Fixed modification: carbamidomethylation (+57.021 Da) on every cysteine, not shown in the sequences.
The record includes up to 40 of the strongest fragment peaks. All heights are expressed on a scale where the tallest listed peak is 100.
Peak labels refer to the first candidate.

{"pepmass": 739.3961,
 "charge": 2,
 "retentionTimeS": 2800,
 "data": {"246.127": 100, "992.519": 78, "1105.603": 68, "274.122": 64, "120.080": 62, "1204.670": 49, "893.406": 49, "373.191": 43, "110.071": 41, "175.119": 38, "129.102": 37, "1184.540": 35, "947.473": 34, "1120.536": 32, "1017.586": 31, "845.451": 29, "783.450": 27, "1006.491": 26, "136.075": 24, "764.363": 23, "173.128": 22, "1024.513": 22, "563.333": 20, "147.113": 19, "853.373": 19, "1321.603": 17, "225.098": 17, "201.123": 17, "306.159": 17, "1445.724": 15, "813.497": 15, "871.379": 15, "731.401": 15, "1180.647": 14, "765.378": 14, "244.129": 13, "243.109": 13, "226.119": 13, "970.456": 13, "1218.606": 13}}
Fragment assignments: y1 at 175.119, y6 at 731.401, y7 at 845.451, y8 at 992.519, y9 at 1105.603, y10 at 1204.670, b2 at 274.122, b3 at 373.191, a2 at 246.127, internal-IS-CO at 173.128, internal-IS at 201.123, internal-NQ at 243.109, Imm-F at 120.080
Best candidate: CLVIFNQEVISR - 99%
Modifications: only the fixed ones | Molecular formula: C65H108N18O19S | Cleavages seen: 6 of 11

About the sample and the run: Organism of origin: Homo sapiens. Proteins were proteolysed with trypsin. Mass spectrometer Orbitrap Fusion Lumos, fragmentation HCD.